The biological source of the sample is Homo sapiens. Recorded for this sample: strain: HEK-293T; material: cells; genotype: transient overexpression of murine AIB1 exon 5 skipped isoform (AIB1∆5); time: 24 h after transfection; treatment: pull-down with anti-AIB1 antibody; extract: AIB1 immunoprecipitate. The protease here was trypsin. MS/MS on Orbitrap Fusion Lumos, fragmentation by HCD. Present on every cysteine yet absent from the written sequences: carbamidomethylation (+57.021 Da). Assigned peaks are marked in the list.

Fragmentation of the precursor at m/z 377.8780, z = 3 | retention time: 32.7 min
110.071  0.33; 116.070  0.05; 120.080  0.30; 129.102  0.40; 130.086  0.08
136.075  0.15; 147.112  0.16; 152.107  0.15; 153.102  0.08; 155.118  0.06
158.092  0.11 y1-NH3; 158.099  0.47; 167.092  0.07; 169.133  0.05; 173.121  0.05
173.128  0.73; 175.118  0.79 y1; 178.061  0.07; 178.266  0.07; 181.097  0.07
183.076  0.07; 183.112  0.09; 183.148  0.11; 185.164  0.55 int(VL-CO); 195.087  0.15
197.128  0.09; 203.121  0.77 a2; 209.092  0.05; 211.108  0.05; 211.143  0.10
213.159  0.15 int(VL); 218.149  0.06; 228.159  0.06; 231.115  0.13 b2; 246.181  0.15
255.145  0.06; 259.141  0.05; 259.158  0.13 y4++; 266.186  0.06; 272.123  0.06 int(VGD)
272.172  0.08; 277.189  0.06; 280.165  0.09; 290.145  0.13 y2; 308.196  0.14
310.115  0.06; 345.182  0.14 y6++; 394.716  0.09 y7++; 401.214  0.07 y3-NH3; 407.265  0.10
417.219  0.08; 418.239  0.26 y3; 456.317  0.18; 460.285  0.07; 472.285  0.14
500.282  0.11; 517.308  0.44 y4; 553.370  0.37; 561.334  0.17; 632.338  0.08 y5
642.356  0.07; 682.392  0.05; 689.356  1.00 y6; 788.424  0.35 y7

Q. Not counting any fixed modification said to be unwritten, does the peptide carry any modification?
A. No modifications to list.

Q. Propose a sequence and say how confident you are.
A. MVLVGDVKDR
Assignment confidence: confident, 99%

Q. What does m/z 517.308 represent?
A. m/z 517.308 is y4: the last 4 residues (VKDR), charge 1+.

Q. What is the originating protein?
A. Ribose-phosphate pyrophosphokinase 1 (PRPS1, P60891), residues 205 to 214; the same sequence is also encoded elsewhere (other genes: 1).